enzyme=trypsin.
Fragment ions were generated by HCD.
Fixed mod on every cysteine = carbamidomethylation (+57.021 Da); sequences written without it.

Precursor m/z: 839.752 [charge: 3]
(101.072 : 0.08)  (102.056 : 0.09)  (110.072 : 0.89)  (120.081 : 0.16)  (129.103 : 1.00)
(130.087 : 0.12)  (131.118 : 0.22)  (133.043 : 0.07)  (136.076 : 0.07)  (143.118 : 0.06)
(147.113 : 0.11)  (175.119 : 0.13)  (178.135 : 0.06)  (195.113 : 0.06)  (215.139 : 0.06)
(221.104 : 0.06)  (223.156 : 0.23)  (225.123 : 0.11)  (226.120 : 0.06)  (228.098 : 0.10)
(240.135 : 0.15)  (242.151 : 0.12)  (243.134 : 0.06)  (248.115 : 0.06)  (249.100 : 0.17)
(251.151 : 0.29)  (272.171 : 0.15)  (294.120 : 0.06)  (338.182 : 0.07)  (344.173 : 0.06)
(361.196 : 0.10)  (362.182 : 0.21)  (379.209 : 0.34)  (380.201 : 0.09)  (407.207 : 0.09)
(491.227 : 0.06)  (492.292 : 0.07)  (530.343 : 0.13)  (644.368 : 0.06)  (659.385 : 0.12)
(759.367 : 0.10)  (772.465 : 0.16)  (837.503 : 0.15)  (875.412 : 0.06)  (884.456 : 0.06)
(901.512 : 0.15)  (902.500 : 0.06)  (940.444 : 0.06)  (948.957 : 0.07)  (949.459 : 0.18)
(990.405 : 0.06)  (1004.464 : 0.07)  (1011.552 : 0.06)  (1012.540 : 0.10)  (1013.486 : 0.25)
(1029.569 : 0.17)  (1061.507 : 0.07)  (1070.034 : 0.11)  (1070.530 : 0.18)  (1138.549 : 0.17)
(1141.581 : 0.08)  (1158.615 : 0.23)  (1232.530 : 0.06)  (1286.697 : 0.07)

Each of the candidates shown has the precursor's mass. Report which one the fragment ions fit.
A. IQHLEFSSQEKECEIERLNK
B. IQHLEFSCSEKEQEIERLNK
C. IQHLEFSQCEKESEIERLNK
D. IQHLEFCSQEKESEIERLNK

B; IQHLEFSCSEKEQEIERLNK.

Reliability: 99%
Interpreted peaks:
129.103 → y1-18
110.072 → imm H
379.209 → b3
251.151 → internal-HL
1013.486 → y16(2+)
1158.615 → y9
223.156 → internal-HL-28
362.182 → b3-17
1070.530 → y17(2+) 13C
1138.549 → y18(2+)
1029.569 → y8
120.081 → imm F
772.465 → y6
901.512 → y7
530.343 → y4
130.087 → y1-17
659.385 → y5
242.151 → b2
147.113 → y1
1070.034 → y17(2+)
225.123 → b2-17
1012.540 → y8-17
759.367 → y18(3+)
361.196 → b3-18
102.056 → imm E
1141.581 → y9-17
101.072 → imm Q
133.043 → imm C(cam)
1286.697 → y10
948.957 → y15(2+)
492.292 → b4
1061.507 → y17-17(2+)
1004.464 → y16-18(2+)
875.412 → y14(2+)
243.134 → internal-LE
940.444 → y15-17(2+)
215.139 → internal-LE-28
1011.552 → y8-18